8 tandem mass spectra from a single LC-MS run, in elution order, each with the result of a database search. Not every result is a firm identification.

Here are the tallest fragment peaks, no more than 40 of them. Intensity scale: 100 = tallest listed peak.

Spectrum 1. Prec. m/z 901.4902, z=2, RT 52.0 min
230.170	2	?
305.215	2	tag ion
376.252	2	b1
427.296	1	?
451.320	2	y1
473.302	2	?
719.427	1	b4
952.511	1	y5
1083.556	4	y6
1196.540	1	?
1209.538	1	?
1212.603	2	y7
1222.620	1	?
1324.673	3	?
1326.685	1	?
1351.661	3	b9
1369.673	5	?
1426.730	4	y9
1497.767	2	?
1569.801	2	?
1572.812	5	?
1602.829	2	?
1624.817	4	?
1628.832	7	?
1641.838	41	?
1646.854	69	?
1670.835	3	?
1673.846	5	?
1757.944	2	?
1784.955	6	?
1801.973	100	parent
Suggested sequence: [TMTpro]-ATLEMVNHEK[TMTpro] plus a sodium ion in place of a proton (+21.982 Da), site not determined (confidence 40%); else other (confidence 60%)

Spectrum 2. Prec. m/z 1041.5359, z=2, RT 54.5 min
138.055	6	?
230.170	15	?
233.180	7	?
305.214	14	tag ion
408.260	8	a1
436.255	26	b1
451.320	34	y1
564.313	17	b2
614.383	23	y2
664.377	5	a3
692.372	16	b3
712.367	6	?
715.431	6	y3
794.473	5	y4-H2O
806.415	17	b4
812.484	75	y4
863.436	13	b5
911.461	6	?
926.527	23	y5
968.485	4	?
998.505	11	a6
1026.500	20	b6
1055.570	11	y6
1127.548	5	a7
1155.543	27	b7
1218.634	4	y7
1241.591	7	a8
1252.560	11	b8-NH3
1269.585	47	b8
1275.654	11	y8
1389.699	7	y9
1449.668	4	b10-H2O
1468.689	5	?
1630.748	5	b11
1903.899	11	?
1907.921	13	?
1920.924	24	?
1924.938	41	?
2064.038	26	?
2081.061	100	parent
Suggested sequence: [TMTpro]-MQQNGYENPTYK[TMTpro] selected as M+1 (confidence 99%)

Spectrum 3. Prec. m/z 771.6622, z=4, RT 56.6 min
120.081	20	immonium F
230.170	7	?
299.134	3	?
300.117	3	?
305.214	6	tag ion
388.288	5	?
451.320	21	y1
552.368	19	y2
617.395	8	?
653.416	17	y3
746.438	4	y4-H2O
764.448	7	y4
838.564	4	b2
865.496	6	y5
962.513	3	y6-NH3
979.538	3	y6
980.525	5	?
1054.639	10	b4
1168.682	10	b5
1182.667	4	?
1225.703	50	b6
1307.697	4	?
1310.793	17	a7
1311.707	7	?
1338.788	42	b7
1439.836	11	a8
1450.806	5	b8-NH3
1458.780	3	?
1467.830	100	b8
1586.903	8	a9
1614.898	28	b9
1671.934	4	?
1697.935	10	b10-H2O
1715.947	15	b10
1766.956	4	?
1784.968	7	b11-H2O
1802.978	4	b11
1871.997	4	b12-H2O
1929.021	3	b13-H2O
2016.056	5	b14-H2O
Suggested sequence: [TMTpro]-TK[TMTpro]SENGLEFTSSGSANTE[Dehydrated]TTK[TMTpro] (confidence 70%); else [TMTpro]-TK[TMTpro]SENGLEFTSSGSANTET[Dehydrated]TK[TMTpro] (confidence 15%); else [TMTpro]-TK[TMTpro]SENGLEFTSSGSANT[Dehydrated]ETTK[TMTpro] (confidence 5%); else other (confidence 10%)

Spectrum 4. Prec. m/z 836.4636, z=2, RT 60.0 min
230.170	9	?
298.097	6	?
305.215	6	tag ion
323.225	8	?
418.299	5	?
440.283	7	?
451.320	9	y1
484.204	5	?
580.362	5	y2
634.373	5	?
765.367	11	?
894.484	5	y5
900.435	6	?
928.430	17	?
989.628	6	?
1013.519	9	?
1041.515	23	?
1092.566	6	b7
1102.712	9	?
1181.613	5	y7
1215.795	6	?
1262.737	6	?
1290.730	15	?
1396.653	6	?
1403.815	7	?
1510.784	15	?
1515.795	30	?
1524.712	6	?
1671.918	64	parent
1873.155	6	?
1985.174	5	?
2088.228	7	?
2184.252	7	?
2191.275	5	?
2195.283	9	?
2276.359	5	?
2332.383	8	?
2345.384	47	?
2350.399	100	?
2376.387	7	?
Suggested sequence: [TMTpro]-SVTWAQN[Deamidated]EK[TMTpro] (confidence 60%); else [TMTpro]-SVTWAQ[Deamidated]NEK[TMTpro] (confidence 5%); else other (confidence 35%)

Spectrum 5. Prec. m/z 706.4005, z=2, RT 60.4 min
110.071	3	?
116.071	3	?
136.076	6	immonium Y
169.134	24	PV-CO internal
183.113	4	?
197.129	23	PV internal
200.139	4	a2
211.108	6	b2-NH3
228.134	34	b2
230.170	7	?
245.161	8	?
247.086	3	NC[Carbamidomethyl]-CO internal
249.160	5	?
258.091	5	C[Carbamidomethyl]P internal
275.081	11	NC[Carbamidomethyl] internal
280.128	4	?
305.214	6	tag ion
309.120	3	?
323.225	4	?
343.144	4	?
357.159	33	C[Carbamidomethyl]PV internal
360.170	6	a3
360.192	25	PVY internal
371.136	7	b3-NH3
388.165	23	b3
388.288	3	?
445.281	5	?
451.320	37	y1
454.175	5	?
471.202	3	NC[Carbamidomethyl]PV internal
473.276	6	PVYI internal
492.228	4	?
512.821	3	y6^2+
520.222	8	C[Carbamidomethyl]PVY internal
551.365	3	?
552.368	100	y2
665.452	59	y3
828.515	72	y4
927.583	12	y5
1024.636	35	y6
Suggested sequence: INC[Carbamidomethyl]PVYITK[TMTpro] (confidence 99%)

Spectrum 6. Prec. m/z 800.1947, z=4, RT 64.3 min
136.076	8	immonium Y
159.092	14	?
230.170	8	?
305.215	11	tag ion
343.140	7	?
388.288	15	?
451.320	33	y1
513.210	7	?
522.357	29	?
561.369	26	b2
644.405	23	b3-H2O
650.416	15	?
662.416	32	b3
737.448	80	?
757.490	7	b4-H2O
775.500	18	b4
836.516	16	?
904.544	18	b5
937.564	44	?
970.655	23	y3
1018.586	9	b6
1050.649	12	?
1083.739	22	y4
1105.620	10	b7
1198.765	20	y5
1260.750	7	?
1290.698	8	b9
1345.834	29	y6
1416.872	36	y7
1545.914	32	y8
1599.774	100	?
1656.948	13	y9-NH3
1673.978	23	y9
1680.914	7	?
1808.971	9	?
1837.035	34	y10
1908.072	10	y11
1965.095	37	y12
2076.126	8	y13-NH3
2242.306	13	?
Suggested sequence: K[TMTpro]QTIENSQGAYQEAFDISK[TMTpro]K[TMTpro] (confidence 95%)

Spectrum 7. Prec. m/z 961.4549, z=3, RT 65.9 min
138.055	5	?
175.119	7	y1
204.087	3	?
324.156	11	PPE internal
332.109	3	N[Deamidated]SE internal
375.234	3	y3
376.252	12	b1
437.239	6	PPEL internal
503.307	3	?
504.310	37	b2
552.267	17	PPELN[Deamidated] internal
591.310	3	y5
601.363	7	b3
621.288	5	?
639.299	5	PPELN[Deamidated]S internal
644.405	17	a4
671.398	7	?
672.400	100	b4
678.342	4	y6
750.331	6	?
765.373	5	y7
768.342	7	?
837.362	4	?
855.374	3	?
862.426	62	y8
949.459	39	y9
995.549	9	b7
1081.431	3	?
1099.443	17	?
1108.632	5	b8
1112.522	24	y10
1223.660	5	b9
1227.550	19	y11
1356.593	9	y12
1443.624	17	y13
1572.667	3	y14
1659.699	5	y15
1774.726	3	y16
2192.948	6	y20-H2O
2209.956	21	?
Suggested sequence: [TMTpro]-AQPAPPELN[Deamidated]SESEDYSPSSSETVR (confidence 99%)

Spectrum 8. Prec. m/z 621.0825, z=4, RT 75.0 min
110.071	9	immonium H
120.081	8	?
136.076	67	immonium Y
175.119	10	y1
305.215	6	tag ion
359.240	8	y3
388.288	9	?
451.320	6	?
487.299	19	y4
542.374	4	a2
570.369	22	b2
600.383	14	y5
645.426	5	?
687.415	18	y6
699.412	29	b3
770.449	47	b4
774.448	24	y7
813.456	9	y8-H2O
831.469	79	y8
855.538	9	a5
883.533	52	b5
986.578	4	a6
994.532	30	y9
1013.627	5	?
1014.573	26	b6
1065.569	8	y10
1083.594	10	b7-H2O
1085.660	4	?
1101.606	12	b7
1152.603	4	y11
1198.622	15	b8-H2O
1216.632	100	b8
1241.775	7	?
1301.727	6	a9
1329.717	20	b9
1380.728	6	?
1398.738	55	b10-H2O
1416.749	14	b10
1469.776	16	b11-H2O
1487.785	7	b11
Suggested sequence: K[TMTpro]HEALMSDLSAYGSSIQALR (confidence 99%)

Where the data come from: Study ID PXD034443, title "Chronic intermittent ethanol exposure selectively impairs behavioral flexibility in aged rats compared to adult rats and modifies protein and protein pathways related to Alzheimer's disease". Material from Rattus norvegicus was analysed. Experimental condition: material: hippocampus; time: young adult (8 weeks old at start); tmt mix: ethanol gavage and water gavage rats; fraction: 2. The protease used was trypsin. Run on Q Exactive HF.